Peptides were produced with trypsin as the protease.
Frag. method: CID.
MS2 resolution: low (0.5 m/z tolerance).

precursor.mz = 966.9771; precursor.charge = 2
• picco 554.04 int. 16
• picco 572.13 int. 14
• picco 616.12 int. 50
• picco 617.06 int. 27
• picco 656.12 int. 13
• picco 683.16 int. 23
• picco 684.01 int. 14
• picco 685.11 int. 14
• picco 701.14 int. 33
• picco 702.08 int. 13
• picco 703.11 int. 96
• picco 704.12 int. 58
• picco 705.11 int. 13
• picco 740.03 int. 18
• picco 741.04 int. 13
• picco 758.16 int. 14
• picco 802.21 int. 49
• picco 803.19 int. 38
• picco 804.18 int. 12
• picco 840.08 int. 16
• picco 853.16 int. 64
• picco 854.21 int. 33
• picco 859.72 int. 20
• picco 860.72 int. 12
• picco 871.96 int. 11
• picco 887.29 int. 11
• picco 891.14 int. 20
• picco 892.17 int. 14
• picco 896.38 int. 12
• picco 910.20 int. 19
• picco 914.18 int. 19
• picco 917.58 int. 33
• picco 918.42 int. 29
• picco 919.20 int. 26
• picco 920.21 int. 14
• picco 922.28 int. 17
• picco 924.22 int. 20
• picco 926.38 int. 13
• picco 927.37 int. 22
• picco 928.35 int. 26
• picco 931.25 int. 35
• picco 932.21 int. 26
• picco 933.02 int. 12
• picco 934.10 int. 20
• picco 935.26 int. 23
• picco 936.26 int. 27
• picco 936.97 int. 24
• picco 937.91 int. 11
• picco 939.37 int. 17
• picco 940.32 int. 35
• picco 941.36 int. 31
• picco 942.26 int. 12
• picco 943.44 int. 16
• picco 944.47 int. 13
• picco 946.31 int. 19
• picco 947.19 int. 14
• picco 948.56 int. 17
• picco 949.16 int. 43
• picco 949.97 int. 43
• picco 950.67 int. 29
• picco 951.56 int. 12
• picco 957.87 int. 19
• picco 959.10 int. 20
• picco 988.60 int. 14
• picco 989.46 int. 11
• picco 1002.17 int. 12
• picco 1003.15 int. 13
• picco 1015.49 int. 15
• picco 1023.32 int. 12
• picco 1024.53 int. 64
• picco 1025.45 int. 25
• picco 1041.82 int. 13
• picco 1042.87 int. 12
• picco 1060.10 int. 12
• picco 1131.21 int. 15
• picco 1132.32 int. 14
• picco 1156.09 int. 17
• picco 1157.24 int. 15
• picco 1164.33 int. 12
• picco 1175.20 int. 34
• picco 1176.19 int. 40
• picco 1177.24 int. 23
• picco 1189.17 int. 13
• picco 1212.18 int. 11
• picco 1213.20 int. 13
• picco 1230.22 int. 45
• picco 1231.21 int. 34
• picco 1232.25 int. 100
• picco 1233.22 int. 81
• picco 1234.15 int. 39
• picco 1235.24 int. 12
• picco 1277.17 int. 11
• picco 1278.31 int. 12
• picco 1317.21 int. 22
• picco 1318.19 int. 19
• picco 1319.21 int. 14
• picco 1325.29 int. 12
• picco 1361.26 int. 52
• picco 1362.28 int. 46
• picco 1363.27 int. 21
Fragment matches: 616.12 y6; 703.11 y7; 802.21 y8; 931.25 y9; 1175.20 y11; 1232.25 y12; 1361.26 y13; 859.72 y16^2+; 572.13 b5; 701.14 b6; 758.16 b7; 1002.17 b9; 1131.21 b10; 1230.22 b11; 685.11 y7-H2O; 914.18 y9-NH3; 554.04 b5-H2O; 683.16 b6-H2O; 740.03 b7-H2O; 957.87 parent-H2O^2+; 702.08 b6 isotope; 932.21 y9 isotope; 1231.21 b11 isotope; 1233.22 y12 isotope; 1362.28 y13 isotope
Best hit: TLDEIEGPFEVSPDGTVK
Confidence in the match: 0.75
Alternatives: none of these 0.25
Neutral mass: 1931.940 Da